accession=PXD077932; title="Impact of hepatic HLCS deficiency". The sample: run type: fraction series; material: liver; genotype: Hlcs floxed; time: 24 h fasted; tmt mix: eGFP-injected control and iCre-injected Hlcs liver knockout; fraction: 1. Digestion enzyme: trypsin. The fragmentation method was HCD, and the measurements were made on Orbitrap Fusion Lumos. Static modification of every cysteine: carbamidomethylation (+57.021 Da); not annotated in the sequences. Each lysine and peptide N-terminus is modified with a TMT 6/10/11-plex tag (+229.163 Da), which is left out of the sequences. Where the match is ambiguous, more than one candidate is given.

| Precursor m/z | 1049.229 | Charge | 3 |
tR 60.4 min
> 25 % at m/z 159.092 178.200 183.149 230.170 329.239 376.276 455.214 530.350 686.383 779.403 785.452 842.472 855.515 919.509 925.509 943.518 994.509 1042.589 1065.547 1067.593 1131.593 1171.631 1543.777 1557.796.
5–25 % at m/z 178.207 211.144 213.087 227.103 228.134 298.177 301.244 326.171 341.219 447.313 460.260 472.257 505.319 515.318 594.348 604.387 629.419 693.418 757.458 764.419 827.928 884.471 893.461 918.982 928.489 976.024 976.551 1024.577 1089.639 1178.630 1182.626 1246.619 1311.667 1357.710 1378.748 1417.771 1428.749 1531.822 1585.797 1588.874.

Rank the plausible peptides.
AIEREDVETGLDPLSLLATECVEK (confidence 0.99)

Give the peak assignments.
[(183.149, "internal PL-CO"), (211.144, "internal PL"), (213.087, "internal DP"), (230.170, "tag ion"), (298.177, "internal PLS"), (326.171, "internal LDP"), (341.219, "b4-H2O^2"), (376.276, "y1"), (472.257, "b6^2"), (505.319, "y2"), (604.387, "y3"), (764.419, "y4"), (779.403, "b12^2"), (827.928, "b13^2"), (884.471, "b14^2"), (893.461, "y5"), (918.982, "b15-H2O^2"), (976.024, "b16-NH3^2"), (994.509, "y6"), (1065.547, "y7"), (1067.593, "b18-H2O^2"), (1178.630, "y8"), (1182.626, "b20-H2O^2"), (1311.667, "b10-H2O"), (1378.748, "y10"), (1557.796, "b12"), (1588.874, "y12")]